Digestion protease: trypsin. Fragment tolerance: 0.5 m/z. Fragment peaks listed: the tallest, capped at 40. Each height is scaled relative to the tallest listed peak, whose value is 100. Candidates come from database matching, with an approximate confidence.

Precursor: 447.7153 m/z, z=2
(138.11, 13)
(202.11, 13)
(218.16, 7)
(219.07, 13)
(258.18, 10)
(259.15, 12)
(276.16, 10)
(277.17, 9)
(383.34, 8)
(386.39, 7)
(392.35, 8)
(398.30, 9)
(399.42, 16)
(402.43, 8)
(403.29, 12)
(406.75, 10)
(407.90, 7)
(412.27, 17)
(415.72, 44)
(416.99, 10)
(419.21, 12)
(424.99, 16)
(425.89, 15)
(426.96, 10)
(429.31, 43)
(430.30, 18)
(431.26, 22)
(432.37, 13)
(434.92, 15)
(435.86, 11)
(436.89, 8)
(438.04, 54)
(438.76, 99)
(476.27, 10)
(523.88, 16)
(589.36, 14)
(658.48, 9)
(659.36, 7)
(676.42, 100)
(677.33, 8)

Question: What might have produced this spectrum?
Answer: AM[+15.9949]SLEEAK, 0.99

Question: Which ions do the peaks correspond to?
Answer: 218.16 y2, 219.07 b2, 412.27 y7^2+, 419.21 b4, 438.76 precursor-H2O^2+, 476.27 y4, 589.36 y5, 676.42 y6

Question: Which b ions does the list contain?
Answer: b2 and b4.

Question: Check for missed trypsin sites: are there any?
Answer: None present.

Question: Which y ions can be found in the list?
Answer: y2, y4, y5, y6 and y7.

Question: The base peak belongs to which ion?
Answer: Ion y6 is the peak at m/z 676.42: the last 6 residues (SLEEAK), charge 1+.